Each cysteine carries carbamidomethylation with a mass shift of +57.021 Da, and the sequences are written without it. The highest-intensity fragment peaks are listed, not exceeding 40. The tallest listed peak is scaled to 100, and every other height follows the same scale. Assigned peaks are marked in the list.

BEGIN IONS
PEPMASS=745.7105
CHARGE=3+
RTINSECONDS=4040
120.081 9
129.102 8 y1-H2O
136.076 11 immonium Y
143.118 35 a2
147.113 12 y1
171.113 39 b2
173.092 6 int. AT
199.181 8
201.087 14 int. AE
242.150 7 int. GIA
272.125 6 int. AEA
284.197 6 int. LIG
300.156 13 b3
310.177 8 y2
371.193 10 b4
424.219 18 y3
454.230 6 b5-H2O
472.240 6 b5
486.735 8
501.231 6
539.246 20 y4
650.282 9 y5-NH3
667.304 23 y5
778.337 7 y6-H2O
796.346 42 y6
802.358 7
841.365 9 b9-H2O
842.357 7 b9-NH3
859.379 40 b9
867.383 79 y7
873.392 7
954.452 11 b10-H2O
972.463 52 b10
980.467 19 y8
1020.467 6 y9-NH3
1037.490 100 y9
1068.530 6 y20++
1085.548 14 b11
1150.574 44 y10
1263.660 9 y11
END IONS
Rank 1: VAEATSGENLLIGIAEQDNYK
Confidence: very strong
Monoisotopic mass: 2234.1067 Da; Explained intensity: 94%; Bond coverage: 17 of 20; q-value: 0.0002; Precursor neutral mass: 2234.110 Da; Cleavage: one end was not made by the enzyme

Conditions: Digestion protease: trypsin. Acquired on Orbitrap Exploris 480 with HCD.